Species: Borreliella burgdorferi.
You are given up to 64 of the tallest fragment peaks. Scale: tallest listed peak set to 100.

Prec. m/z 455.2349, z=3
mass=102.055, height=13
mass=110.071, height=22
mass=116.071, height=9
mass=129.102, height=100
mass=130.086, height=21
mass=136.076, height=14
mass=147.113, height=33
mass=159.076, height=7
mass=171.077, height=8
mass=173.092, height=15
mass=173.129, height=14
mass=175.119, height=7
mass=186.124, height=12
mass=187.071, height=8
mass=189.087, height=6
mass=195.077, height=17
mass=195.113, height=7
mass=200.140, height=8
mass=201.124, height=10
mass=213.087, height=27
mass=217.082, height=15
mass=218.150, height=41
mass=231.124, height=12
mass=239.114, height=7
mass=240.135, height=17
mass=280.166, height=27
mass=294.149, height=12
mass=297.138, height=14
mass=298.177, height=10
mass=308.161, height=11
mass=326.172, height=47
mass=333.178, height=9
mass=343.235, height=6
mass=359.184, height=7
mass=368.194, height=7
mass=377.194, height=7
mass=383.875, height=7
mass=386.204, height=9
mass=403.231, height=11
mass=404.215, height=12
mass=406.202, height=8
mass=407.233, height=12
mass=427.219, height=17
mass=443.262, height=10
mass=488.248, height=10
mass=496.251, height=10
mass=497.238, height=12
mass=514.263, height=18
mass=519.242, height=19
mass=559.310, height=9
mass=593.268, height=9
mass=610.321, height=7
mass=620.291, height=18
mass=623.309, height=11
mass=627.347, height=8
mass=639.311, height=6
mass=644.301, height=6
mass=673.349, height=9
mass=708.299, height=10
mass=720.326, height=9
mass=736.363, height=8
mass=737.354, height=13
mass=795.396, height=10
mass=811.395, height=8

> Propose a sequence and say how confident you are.
1. KQEQINSEIM(+15.99)K (high)

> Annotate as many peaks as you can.
147.113 is y1; 294.149 is y2; 407.233 is y3; 623.309 is y5; 737.354 is y6; 386.204 is b3; 514.263 is b4; 627.347 is b5; 129.102 is y1-H2O; 130.086 is y1-NH3; 343.235 is y3-CH4SO; 559.310 is y5-CH4SO; 673.349 is y6-CH4SO; 720.326 is y6-NH3; 240.135 is b2-NH3; 368.194 is b3-H2O; 496.251 is b4-H2O; 497.238 is b4-NH3; 610.321 is b5-NH3; 811.395 is b7-NH3; 406.202 is b7-NH3²⁺; 102.055 is immonium E

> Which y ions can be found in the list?
y1, y2, y3, y5 and y6.

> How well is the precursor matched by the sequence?
We calculate m/z 455.2344, so the error is +1.1 ppm.

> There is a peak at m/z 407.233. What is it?
At m/z 407.233 the ion is y3, which denotes the last 3 residues (IMK), charge 1+.

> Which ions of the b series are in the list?
b3, b4 and b5.